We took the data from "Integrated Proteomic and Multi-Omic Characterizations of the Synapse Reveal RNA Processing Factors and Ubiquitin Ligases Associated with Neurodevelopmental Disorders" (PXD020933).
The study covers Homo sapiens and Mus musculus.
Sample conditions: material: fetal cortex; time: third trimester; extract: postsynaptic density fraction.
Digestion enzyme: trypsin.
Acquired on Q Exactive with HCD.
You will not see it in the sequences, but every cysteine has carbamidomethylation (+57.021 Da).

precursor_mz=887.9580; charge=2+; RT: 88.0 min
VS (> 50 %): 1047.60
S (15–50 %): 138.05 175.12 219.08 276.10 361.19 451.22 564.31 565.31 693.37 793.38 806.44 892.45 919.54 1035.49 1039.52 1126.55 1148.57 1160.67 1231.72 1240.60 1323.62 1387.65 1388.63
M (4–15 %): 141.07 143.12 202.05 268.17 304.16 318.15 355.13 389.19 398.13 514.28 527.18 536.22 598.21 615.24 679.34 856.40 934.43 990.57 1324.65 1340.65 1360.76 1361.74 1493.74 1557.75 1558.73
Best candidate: AGDGNEAIGALIQNYIR, probability 0.99
Molecular formula: C76H123N23O26
Precursor mass error: +0.3 ppm
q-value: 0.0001
Precursor neutral mass: 1773.901 Da
Ions assigned:
1047.60 → y9
1160.67 → y10
175.12 → y1
1231.72 → y11
919.54 → y7
693.37 → y5
565.31 → y4
1324.65 → b14
990.57 → y8
598.21 → b7-NH3
1360.76 → y12
527.18 → b6-NH3
615.24 → b7
398.13 → b5-NH3